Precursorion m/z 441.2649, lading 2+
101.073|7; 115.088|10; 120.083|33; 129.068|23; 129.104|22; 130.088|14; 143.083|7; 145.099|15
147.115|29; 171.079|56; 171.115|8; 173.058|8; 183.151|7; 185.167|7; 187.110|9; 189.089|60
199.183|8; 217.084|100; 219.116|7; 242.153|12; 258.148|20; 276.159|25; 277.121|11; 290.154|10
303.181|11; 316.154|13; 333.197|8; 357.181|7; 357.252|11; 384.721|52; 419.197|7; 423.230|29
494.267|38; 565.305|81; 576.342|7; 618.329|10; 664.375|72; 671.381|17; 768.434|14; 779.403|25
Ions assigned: 147.115 [y1 +K] | 357.252 [y3 +PL] | 671.381 [y6 +NAE] | 768.434 [y7 +P] | 384.721 [y7²⁺] | 129.104 [y1-H2O] | 130.088 [y1-NH3] | 183.151 [a2]
Assignment: LPNAEPLK
Confidence: 98%
Elemental formula: C40H68N10O12; Mass error: +15.2 ppm; Matched intensity: 18%; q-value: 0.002; Measured neutral mass: 880.515 Da; Residues the ladder does not order: N3-E5, P6-L7
Probably mixed in: TDVAAFEK (2+, m/z 440.73): 217.084 [b2] | 276.159 [y2] | 316.154 [b3] | 423.230 [y3] | 494.267 [y4] | 565.305 [y5] | 664.375 [y6] | 779.403 [y7]

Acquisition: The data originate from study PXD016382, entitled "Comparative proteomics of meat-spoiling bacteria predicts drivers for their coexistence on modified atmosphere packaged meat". Experimental condition: material: bacterial cells; medium: meat simulation medium; time: exponential growth phase. Cleaved with trypsin. Data were collected with HCD fragmentation on Q Exactive HF-X.